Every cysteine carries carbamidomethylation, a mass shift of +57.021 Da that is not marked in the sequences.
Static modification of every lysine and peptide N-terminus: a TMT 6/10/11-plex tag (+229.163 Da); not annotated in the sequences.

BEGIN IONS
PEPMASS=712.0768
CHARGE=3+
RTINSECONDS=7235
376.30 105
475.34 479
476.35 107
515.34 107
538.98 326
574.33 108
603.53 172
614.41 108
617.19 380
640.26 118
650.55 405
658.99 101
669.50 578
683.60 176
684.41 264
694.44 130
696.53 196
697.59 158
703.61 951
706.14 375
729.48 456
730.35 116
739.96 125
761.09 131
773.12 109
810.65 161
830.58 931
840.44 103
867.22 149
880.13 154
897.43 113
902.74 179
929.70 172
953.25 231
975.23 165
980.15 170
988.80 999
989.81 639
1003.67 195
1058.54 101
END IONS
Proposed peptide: TALVDAEEKEDVK
Chance of being right: 0.99
Modified residues: only the fixed ones
Error: -2.4 ppm
Cleavages seen: 10 of 12
Source protein: ATP synthase peripheral stalk subunit d, mitochondrial (Atp5pd, P31399)
Location: 87-99
Observed mass: 2133.209 Da
Identified fragments: 376.30 is y1 +K, 475.34 is y2 +V, 538.98 is y5²⁺ +KED, 603.53 is y6²⁺ +E, 703.61 is y8²⁺ +AE, 761.09 is y9²⁺ +D, 810.65 is y10²⁺ +V, 867.22 is y11²⁺ +L, 902.74 is y12²⁺ +A, 515.34 is b3 +TAL, 614.41 is b4 +V, 729.48 is b5 +D, 929.70 is b7 +AE, 1058.54 is b8 +E, 773.12 is b10²⁺ +KE, 830.58 is b11²⁺ +D, 880.13 is b12²⁺ +V, 706.14 is p-H2O³⁺, 476.35 is y2 isotope, 730.35 is b5 isotope

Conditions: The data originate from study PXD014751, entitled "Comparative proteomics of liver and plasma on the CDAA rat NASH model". organism=Rattus norvegicus. Recorded for this sample: strain: Han Wistar (RjHan:WI); time: 12 weeks on diet; diet: CDAA and CSAA animals mixed in one TMT plex. The protein sample was treated with trypsin for digestion. Data were collected with CID fragmentation on Orbitrap Fusion Lumos. Fragment tolerance: 0.5 m/z.